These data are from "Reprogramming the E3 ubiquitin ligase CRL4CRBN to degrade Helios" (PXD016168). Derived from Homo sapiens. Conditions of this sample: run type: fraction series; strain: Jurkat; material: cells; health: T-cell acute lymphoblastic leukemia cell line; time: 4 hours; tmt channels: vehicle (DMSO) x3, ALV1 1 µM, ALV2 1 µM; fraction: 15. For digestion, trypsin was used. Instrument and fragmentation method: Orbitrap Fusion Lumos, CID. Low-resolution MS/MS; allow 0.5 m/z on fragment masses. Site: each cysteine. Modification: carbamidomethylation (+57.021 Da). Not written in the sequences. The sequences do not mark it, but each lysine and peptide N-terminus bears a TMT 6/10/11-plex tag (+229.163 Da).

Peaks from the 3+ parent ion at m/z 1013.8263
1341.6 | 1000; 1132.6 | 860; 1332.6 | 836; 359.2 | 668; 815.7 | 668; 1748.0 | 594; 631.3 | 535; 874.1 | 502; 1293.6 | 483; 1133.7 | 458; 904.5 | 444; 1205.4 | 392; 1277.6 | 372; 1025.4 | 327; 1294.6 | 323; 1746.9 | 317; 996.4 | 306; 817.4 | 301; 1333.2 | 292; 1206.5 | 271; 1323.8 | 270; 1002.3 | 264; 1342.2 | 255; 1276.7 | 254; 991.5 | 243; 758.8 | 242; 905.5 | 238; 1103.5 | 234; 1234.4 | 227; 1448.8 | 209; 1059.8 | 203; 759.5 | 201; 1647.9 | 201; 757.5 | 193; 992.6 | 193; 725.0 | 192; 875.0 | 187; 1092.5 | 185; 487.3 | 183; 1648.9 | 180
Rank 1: AAQEQFGGNPFASLVSNTSSGEGSQPSR
Estimated confidence: highly likely, 90%
PTMs: only the fixed ones | Chemical formula: C125[13C]4H200N37[15N]O47 | Calculated monoisotopic mass: 3038.4533 Da | Precursor error: +1.3 ppm | Bonds covered: 10 of 27 | From protein: Ubiquilin-1 (UBQLN1, Q9UMX0) | Position in protein: 286-313 | Organism: Homo sapiens | Peptide ends: one end was not made by the enzyme | Stretches of unproven order: A1-Q5, F6-N9, P10-L14, S16-N17, G21-E22, G23-S24, P26-R28
What each peak is:
359.2 → y3
487.3 → y4
631.3 → y6
757.5 → b5
815.7 → b14-H2O 2+
817.4 → y8
874.1 → b15 2+
904.5 → y9 or b6
991.5 → y10
992.6 → y10 13C
1025.4 → b18 2+
1059.8 → b19-H2O 2+ or y22-H2O 2+
1092.5 → y11
1132.6 → b9
1133.7 → b9 13C
1205.4 → b22 2+
1293.6 → y13
1294.6 → y13 13C
1341.6 → b25 2+
1647.9 → b14
1648.9 → b14 13C
1746.9 → b15